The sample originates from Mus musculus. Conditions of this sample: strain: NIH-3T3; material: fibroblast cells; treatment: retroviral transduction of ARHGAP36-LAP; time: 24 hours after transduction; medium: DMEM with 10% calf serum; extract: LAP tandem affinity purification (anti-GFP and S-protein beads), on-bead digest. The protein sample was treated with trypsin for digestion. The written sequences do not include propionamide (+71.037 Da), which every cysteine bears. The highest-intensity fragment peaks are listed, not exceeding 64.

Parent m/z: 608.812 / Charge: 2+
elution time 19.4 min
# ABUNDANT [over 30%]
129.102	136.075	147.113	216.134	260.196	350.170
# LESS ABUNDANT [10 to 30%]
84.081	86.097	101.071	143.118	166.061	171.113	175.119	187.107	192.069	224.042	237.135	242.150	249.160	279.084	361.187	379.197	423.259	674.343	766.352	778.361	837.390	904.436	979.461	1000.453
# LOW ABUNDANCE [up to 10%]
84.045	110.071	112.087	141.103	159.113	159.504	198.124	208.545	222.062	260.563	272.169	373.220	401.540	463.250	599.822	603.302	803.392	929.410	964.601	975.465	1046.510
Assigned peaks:
175.119 → y1 +R
272.169 → y2 +P
373.220 → y3 +T
603.302 → y5 +TE
674.343 → y6 +A
803.392 → y7 +E
904.436 → y8 +T
975.465 → y9 +A
1046.510 → y10 +A
171.113 → b2 +VA
242.150 → b3 +A
143.118 → a2
84.045 → imm(E-H2O)
112.087 → imm(R-NH3)
Likeliest peptide: VAAATEATETPR
ID confidence: secure, 99%
Next best: none
Modifications: none
Formula: C50H85N15O20
Theoretical neutral mass: 1215.6095 Da
Intensity explained: 19%
From protein: Armadillo repeat-containing X-linked protein 2 (Armcx2, Q6A058)
Residues: 362-373
Precursor neutral mass: 1215.609 Da
Order not fixed by the main ion series: V1-A2, T8-E9